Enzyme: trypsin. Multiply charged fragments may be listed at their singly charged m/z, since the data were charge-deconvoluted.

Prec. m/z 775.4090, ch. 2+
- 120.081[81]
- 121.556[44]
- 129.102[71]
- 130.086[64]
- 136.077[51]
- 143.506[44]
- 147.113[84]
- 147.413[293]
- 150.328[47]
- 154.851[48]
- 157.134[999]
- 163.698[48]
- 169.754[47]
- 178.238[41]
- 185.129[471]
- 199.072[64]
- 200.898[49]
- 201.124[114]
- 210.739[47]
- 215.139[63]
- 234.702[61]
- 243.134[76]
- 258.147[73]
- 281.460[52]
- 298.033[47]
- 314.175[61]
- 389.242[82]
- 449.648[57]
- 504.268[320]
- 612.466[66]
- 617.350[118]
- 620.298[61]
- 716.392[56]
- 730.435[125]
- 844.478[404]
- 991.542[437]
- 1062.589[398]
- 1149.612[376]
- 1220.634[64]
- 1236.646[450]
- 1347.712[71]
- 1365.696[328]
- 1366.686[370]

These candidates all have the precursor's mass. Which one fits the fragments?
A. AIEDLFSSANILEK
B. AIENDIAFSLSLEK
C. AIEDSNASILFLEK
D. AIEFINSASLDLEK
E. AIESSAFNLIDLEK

E. Counting the matched b and y ions gives 6 for A, 6 for B, 6 for C, 8 for D and 13 for E.

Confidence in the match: almost certain, 99%
Annotation: imm(F) (120.081) | y1-H2O (129.102) | y1-NH3 (130.086) | y1 (147.113) | a2 (157.134) | b2 (185.129) | internal-IE-CO (215.139) | internal-IE (243.134) | y2-H2O (258.147) | b3 (314.175) | y3 (389.242) | y4 (504.268) | y5 (617.350) | y6 (730.435) | y7 (844.478) | y8 (991.542) | y9 (1062.589) | y10 (1149.612) | y11 (1236.646) | y12 (1365.696)